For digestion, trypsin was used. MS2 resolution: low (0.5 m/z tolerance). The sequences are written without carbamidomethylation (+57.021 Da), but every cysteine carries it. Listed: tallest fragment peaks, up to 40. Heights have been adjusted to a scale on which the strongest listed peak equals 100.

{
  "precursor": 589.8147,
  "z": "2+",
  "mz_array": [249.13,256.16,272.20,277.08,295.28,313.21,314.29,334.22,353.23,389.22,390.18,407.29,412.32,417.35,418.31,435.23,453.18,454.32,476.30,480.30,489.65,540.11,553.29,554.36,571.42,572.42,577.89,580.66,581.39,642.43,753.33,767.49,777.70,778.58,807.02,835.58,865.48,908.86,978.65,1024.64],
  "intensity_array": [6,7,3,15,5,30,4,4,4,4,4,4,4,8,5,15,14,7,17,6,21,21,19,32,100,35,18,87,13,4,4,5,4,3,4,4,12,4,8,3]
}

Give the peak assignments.
412.32  y4
642.43  y6 +DD
865.48  y8 +SK[+8.0142]
978.65  y9 +L
489.65  y9²⁺
767.49  b7
1024.64  b10 +AAD
580.66  precursor-H2O²⁺

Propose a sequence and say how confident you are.
VTLSK[+8.0142]DDAADK[+8.0142]
Match confidence: 0.99

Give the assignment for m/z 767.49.
At m/z 767.49: b7, corresponding to the first 7 residues (VTLSKDD), charge 1+.

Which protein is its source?
Neutral metalloproteinase (aur, A0A0H3KFC0), residues 128 to 138.

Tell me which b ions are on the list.
b7 and b10.

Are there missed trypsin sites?
Zero missed sites.